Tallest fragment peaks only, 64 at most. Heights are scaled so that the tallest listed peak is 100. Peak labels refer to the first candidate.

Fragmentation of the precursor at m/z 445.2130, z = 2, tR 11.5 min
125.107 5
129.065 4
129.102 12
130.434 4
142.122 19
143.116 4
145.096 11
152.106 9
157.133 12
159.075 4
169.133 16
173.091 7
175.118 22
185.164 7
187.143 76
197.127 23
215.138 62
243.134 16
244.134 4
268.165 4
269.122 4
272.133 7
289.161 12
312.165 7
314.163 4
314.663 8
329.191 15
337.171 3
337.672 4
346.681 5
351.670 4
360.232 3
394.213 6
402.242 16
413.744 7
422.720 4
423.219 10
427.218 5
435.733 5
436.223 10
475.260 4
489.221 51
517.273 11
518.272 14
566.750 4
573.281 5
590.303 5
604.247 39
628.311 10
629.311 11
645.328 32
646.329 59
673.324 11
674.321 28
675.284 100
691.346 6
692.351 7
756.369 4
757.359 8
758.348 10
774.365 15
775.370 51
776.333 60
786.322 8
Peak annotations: 675.28 [y(6)] | 187.14 [a(2)] | 215.14 [b(2)] | 776.33 [y(7)] | 489.22 [y(4)] | 604.25 [y(5)] | 197.13 [b(2)-H2O] | 175.12 [y(1)] | 329.19 [y(3)] | 145.10 [internal TA-CO] | 312.17 [y(3)-NH3] | 173.09 [internal TA] | 268.17 [b(3)-H2O]
Candidates, best first:
- LTADC[Carbamidomethyl]PGR - confident
Mods: carbamidomethylation on C5
Elemental formula: C35H60N12O13S
Error: -1.0 ppm
Share of listed intensity explained: 47%
From protein: Protein gfi-3 (gfi-3, Q93903)
Residues: 787-794
Measured neutral mass: 888.411 Da
Residues the ladder does not order: P6-G7

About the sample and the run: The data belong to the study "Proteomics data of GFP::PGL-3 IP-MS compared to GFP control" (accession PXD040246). The sample analysed here came from Caenorhabditis elegans. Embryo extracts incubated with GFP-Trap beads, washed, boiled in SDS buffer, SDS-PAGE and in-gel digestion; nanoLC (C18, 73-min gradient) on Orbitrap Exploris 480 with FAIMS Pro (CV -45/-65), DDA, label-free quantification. The sample: material: embryos; treatment: heat stress (26 °C); extract: GFP-Trap immunoprecipitation. The digestion used trypsin. Spectra were acquired by HCD fragmentation; the instrument was Orbitrap Exploris 480.